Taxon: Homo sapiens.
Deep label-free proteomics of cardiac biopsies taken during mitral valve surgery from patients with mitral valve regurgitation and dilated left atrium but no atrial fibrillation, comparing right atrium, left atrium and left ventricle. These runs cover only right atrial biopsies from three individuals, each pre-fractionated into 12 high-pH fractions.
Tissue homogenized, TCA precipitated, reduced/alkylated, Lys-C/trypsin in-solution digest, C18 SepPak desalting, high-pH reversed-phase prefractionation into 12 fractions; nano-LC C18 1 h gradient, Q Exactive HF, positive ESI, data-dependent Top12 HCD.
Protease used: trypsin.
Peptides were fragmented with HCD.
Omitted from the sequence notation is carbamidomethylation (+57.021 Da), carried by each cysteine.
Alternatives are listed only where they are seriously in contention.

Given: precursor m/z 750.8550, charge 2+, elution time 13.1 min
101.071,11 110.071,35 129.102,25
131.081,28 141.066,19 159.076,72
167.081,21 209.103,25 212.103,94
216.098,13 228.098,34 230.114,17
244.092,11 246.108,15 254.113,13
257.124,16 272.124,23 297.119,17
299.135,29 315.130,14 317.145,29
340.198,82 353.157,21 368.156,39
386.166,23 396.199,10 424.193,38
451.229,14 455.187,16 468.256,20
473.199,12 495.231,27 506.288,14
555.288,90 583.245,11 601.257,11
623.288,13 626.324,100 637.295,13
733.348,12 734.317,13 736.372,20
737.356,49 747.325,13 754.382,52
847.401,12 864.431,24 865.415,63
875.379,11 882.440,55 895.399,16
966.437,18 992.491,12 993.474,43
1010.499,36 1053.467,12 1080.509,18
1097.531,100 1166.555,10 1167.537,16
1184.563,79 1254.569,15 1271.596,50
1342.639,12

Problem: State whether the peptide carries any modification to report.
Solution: None to report.

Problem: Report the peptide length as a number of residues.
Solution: It contains 15 residues.

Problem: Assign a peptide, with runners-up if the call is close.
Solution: {"ASASSSQQQASQHAL": "very high"}

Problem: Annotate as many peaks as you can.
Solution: y(10) = 1097.531 | y(6) = 626.324 | b(3)-H2O = 212.103 | y(5) = 555.288 | y(3) = 340.198 | y(11) = 1184.563 | b(2) = 159.076 | y(8)-NH3 = 865.415 | y(8) = 882.440 | y(7) = 754.382 | y(12) = 1271.596 | y(7)-NH3 = 737.356 | y(9)-NH3 = 993.474 | int ASQH = 424.193 | y(9) = 1010.499 | immonium H = 110.071 | int SAS-H2O = 228.098 | b(4) = 317.145 | b(4)-H2O = 299.135 | a(2) = 131.081 | int HA = 209.103 | y(8)-H2O = 864.431 | b(5)-H2O = 386.166 | int SQH = 353.157 | y(7)-H2O = 736.372 | y(4) = 468.256 | b(2)-H2O = 141.066 | y(10)-NH3 = 1080.509 | b(3) = 230.114 | y(11)-NH3 = 1167.537 | int QQ = 257.124 | y(12)-NH3 = 1254.569 | int SAS = 246.108 | y(4)-NH3 = 451.229 | int SQ = 216.098 | b(8) = 747.325 | y(9)-H2O = 992.491 | b(6)-H2O = 473.199 | y(13) = 1342.639 | b(7)-H2O = 601.257 | immonium Q = 101.071 | b(9) = 875.379 | y(11)-H2O = 1166.555

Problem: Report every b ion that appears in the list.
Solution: b2, b3, b4, b8 and b9.

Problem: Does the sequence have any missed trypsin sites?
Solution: Zero.